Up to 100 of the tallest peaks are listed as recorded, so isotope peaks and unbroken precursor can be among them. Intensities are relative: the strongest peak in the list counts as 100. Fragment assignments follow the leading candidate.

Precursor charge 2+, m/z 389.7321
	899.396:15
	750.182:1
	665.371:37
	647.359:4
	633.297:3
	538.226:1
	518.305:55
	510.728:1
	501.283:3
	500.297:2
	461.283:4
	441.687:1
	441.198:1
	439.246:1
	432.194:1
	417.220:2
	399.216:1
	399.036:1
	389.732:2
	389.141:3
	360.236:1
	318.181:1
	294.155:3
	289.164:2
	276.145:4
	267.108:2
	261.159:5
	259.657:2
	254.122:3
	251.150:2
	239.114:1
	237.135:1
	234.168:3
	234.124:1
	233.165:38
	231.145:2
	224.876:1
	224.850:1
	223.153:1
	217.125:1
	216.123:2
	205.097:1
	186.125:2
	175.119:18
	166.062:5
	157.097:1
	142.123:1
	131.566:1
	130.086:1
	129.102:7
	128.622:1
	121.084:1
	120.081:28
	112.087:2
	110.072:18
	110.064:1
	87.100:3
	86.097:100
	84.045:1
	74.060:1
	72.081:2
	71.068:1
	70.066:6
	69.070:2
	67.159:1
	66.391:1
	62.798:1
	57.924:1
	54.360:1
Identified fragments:
- imm L/I, 86.097
- y_5, 518.305
- a_2, 233.165
- y_6, 665.371
- imm F, 120.081
- y_1, 175.119
- b_2, 261.159
- y_6-18, 647.359
- y_4, 461.283
- imm L/I iso1, 87.100
- a_2 iso1, 234.168
- y_5-17, 501.283
- parent(2+), 389.732
- imm R-17, 112.087
- y_5(2+), 259.657
- y_5-18, 500.297
- int(GK), 186.125
- y_4(2+), 231.145
- y_3, 360.236
- int(FG), 205.097
- imm T, 74.060
- imm F iso1, 121.084
- b_3, 318.181
Candidate: IFGTGKR (fairly high, 95%)
Monoisotopic mass: 777.4497 Da | Error: -0.1 ppm | Explained intensity: 74% | Cleavages seen: 5 of 6 | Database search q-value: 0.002 | Source protein: Small ribosomal subunit protein eS24A (RPS24A, P0CX31) | Protein positions: 118-124 | Species: Saccharomyces cerevisiae

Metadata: The study's record names Chlamydomonas reinhardtii and Saccharomyces cerevisiae. The study asks how the ER membrane protein Ema19 affects the fate of mitochondrial precursor proteins that fail to be imported in yeast. The sample: material: cell lysate; medium: full medium with 2% glucose; extract: GFP-Trap co-immunoprecipitation, on-bead tryptic digest. enzyme=trypsin. The instrument used was Q Exactive HF. Processing: isotope clusters collapsed and converted to charge 1; other peaks left as measured.